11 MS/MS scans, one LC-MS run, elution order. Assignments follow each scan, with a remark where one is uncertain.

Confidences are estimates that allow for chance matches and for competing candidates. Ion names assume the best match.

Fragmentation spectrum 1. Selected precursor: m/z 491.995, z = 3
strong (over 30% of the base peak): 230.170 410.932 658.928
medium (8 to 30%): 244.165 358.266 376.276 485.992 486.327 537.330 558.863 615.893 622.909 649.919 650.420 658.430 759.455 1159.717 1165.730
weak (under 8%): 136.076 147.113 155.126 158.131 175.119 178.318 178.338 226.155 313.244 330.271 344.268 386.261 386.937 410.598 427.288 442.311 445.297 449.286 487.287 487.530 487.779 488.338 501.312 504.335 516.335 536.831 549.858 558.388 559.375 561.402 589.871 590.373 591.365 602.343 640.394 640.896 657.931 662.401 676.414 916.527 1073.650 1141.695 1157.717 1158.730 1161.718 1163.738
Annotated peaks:
230.17  intact tag
759.46  y5
486.33  precursor-NH3+++
485.99  precursor-H2O+++
558.86  y6++
358.27  b1
376.28  y1
591.37  y3
442.31  b4++
549.86  b6++
330.27  a1
504.34  y2
662.40  y4
ID: [TMT6plex]-KK[TMT6plex]PASQK[TMT6plex]
Est. probability: 0.60
Not ruled out: K[TMT6plex]K[TMT6plex]PASQK[TMT6plex], probability 0.35

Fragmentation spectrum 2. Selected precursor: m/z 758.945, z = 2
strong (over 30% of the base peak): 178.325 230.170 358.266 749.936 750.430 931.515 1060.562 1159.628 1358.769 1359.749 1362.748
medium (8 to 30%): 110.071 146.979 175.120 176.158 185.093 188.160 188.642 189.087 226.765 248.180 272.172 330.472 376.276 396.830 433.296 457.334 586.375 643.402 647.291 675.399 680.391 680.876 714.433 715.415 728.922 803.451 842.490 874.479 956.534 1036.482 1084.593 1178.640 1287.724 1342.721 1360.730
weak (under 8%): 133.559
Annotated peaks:
230.17  intact tag
750.43  precursor-NH3++
358.27  y1-H2O
1159.63  y9
931.52  y7
749.94  precursor-H2O++
1060.56  y8
457.33  b2
433.30  y2
586.38  b3
842.49  b6
376.28  y1
675.40  y4
803.45  y5
714.43  b5
1084.59  b8
643.40  b4
956.53  b7
ID: K[TMT6plex]VEGAQNQGK[TMT6plex]
Est. probability: 0.90
Not ruled out: [TMT6plex]-KVEGAQNQGK[TMT6plex], probability 0.10

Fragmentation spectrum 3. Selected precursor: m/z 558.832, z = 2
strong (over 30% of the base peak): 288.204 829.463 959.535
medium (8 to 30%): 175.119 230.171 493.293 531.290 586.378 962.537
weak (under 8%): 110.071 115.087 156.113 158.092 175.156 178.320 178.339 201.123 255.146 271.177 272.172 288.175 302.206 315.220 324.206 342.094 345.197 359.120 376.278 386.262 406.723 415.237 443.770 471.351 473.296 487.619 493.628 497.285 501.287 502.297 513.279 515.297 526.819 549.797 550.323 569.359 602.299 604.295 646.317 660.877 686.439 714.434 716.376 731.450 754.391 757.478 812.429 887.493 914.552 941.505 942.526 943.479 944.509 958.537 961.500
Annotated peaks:
288.20  y2
829.46  b5
175.12  y1
586.38  b3
531.29  y4
230.17  intact tag
471.35  b2
271.18  y2-NH3
550.32  precursor-NH3++
714.43  b4
158.09  y1-NH3
716.38  internal-K[TMT6plex]DQD
646.32  y5
415.24  b5++
686.44  a4
502.30  y6++
473.30  internal-K[TMT6plex]D
359.12  internal-DQD
406.72  b5-NH3++
513.28  y4-H2O
ID: LK[TMT6plex]DQDLR
Est. probability: 0.99

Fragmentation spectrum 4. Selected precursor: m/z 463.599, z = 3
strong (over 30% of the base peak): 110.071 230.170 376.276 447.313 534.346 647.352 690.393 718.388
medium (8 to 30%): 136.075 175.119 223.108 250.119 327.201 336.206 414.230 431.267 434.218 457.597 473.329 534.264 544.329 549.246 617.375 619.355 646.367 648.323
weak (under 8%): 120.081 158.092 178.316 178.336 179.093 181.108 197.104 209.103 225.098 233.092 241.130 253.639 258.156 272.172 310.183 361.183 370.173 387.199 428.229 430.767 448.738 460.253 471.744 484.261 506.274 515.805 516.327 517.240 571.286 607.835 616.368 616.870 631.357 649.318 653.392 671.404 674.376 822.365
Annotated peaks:
110.07  imm H
534.35  y3
718.39  b6
690.39  a6
447.31  y2
376.28  y1
647.35  b5
230.17  intact tag
619.36  a5
457.60  precursor-H2O+++
534.26  b4
327.20  y4-H2O++
336.21  y4++
241.13  b2-NH3
671.40  y4
387.20  b3
506.27  a4
225.10  internal-HS
370.17  b3-NH3
258.16  b2
209.10  internal-AH
471.74  b8++
653.39  y4-H2O
517.24  b4-NH3
181.11  internal-AH-CO
428.23  b7++
120.08  imm F
197.10  internal-HS-CO
ID: TREFLAHSAK[TMT6plex]
Est. probability: 0.99

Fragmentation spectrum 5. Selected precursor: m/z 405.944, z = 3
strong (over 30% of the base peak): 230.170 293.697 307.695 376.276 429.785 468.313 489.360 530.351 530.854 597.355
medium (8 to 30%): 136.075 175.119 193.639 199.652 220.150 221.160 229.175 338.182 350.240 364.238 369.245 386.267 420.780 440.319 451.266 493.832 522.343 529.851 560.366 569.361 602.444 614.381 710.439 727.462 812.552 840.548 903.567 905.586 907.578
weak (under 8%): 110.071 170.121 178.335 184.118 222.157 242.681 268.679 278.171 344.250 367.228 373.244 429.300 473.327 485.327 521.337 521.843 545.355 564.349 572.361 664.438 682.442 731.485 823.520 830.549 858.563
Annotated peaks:
376.28  y1
597.36  b4-NH3
489.36  y2
307.70  b4++
230.17  intact tag
710.44  b5-NH3
602.44  y3
614.38  b4
420.78  b6++
364.24  b5++
812.55  a6
727.46  b5
840.55  b6
823.52  b6-NH3
ID: AANK[TMT6plex]ILK[TMT6plex]
Est. probability: 0.70
Not ruled out: something else, probability 0.30

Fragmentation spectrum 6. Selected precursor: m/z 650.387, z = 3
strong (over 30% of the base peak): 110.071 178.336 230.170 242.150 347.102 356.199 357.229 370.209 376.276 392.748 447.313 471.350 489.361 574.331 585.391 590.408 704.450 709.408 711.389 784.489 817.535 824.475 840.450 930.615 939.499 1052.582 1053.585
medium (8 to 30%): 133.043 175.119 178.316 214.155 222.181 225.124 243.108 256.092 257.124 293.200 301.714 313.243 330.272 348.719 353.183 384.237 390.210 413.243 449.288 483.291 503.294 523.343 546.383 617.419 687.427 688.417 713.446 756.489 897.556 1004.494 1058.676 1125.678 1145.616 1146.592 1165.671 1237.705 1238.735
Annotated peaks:
230.17  intact tag
471.35  b2
711.39  y7
574.33  y6
242.15  internal-ALG
939.50  y9
585.39  b3
784.49  b5
824.48  y8
1053.59  y10 M+1
110.07  imm H
1052.58  y10
357.23  b4++
392.75  b5++
356.20  y7++
503.29  y5
1125.68  b8
1165.67  y11
713.45  b4
390.21  y4
175.12  y1
384.24  b5-NH3++
330.27  a1
293.20  b3++
688.42  b10++
756.49  a5
449.29  b6++
348.72  b4-NH3++
ID: K[TMT6plex]LNQALLDLHALGSAR
Est. probability: 0.99

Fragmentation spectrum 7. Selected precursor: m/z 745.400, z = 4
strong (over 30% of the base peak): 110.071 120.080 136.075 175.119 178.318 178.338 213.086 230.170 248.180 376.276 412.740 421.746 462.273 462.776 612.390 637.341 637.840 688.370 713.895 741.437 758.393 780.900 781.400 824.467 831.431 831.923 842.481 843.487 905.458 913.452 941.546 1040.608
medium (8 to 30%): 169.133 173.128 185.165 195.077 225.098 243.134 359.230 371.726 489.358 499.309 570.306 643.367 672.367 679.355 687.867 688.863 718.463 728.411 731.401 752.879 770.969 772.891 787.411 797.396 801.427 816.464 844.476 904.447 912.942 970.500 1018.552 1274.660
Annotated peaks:
230.17  intact tag
824.47  b6-H2O
781.40  y12++ M+1
637.84  y9++ M+1
136.08  imm Y
941.55  b7
843.49  b6 M+1
842.48  b6
780.90  y12++
637.34  y9++
175.12  y1
612.39  b4
741.44  b5
831.43  y13++
688.37  y10++ M+1
1040.61  b8
904.45  y14-NH3++
912.94  y14++
499.31  b3
359.23  y4++
679.36  y10-NH3++
687.87  y10++
ID: [TMT6plex]-APTIETVVLYTGETPSEQDQGK[TMT6plex]R isolated at M+1
Est. probability: 0.60
Not ruled out: [TMT6plex]-APTIETVVLYTGETPSEQ[Deamidated]DQGK[TMT6plex]R, probability 0.15; [TMT6plex]-APTIETVVLYTGETPSEQDQ[Deamidated]GK[TMT6plex]R, probability 0.10; something else, probability 0.15

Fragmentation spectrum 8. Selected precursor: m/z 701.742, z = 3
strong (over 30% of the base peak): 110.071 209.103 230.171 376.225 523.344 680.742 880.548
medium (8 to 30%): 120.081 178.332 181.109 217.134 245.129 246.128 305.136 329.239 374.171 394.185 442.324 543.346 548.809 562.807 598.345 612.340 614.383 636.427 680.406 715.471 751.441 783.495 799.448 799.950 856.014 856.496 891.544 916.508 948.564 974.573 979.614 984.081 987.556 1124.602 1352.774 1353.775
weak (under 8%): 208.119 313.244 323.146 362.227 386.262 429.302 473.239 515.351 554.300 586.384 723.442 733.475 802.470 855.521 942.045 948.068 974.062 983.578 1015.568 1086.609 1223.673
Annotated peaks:
880.55  y5
230.17  intact tag
110.07  imm H
209.10  b2
376.23  b5++
523.34  y2
636.43  y3
181.11  a2
562.81  b8++
614.38  internal-ANAK[TMT6plex]
543.35  internal-NAK[TMT6plex]
783.50  y4
217.13  internal-PF-CO
305.14  b3-H2O
1353.78  y9 M+1
751.44  b5
948.56  y12++ M+1
1352.77  y9
245.13  internal-PF
374.17  internal-PFE
715.47  internal-PFLK[TMT6plex]
612.34  b9++
120.08  imm F
979.61  y6
394.19  b4
1124.60  b8
974.57  y13-H2O++
948.07  y12++
323.15  b3
983.58  y13++
429.30  internal-AK[TMT6plex]
473.24  internal-PFEV
554.30  b8-NH3++
855.52  y10++
723.44  a5
1223.67  b9
ID: HANAK[TMT6plex]PFEVPFLK[TMT6plex]F
Est. probability: 0.99

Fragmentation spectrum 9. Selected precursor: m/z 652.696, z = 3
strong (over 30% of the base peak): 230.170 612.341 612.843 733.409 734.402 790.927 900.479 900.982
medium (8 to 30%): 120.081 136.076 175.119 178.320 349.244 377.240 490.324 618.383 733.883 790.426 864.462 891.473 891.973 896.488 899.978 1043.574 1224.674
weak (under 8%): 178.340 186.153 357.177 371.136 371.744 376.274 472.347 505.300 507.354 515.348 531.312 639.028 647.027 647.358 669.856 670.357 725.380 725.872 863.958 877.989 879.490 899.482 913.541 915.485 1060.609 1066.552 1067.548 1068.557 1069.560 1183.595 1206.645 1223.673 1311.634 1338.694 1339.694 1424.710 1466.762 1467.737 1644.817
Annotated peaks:
230.17  intact tag
733.41  b4
612.84  y8++ M+1
612.34  y8++
377.24  b1
120.08  imm F
136.08  imm Y
175.12  y1
490.32  b2
790.43  y11++
618.38  b3
733.88  y10++
349.24  a1
1043.57  y7-NH3
1224.67  y8 M+1
1339.69  y9 M+1
1060.61  y7
647.36  precursor-NH3+++ M+1
515.35  y2-NH3
670.36  y9++ M+1
1424.71  b10
1223.67  y8
913.54  y6
1338.69  y9
1311.63  b9
669.86  y9++
647.03  precursor-NH3+++
357.18  internal-LQD
1206.65  y8-NH3
1466.76  y10
371.74  y4-NH3++
ID: [TMT6plex]-FLQDYFD[Dehydrated]GNLK[TMT6plex]R
Est. probability: 0.85
Not ruled out: something else, probability 0.15

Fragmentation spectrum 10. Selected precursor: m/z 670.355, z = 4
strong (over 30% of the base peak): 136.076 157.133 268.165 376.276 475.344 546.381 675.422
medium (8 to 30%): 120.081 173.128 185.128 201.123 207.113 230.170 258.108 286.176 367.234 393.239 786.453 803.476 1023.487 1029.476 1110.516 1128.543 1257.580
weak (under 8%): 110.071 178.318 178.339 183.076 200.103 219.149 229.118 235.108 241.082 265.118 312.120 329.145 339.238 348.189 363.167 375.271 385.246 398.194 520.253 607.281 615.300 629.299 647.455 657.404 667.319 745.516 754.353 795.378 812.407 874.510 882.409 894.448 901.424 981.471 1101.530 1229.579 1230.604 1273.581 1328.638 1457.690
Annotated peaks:
376.28  y1
475.34  y2
546.38  y3
157.13  a2
675.42  y4
136.08  imm Y
268.17  b3-H2O
173.13  internal-TV-CO
286.18  b3
230.17  intact tag
367.23  b4-H2O
185.13  b2
120.08  imm F
201.12  internal-TV
786.45  y5-NH3
803.48  y5
207.11  internal-FS-CO
258.11  internal-QE
393.24  y5-H2O++
235.11  internal-FS
200.10  internal-AQ
329.15  internal-AQE
520.25  internal-PDGHL
667.32  internal-PDGHLF
229.12  internal-VE
385.25  b4
363.17  internal-YAQ
110.07  imm H
812.41  b15-H2O++
348.19  internal-TVF
ID: AITVFSPDGHLFQVEYAQEAVK[TMT6plex]
Est. probability: 0.90

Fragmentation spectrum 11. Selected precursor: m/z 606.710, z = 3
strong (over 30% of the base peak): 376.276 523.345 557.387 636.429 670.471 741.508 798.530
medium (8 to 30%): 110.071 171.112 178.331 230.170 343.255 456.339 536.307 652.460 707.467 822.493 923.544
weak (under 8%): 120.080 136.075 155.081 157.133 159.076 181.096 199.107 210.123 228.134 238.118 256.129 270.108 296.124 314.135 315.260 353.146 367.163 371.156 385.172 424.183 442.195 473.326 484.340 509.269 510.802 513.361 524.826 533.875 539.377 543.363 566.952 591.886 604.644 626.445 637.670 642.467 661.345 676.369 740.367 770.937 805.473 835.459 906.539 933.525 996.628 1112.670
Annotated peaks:
523.35  y2
798.53  b6
741.51  b5
636.43  y3
376.28  y1
670.47  b4
557.39  b3
822.49  y5
230.17  intact tag
707.47  y4
456.34  b2
343.26  b1
171.11  internal-PT-CO
652.46  b4-H2O
923.54  y6
539.38  b3-H2O
315.26  a1
120.08  imm F
238.12  internal-GPT-H2O
256.13  internal-GPT
199.11  internal-PT
314.14  internal-PTN[Deamidated]
385.17  internal-PTN[Deamidated]A
181.10  internal-PT-H2O
371.16  internal-GPTN[Deamidated]
996.63  b8
155.08  internal-GP
296.12  internal-PTN[Deamidated]-H2O
510.80  y7++
805.47  y5-NH3
ID: [TMT6plex]-IITLAGPTN[Deamidated]AIFK[TMT6plex]
Est. probability: 0.99

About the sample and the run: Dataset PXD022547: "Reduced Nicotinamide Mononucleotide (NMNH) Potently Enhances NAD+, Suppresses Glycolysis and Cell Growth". Species: Homo sapiens. Recorded for this sample: material: cultured cells. Proteins were digested with trypsin. These are HCD spectra acquired on Orbitrap Fusion Lumos.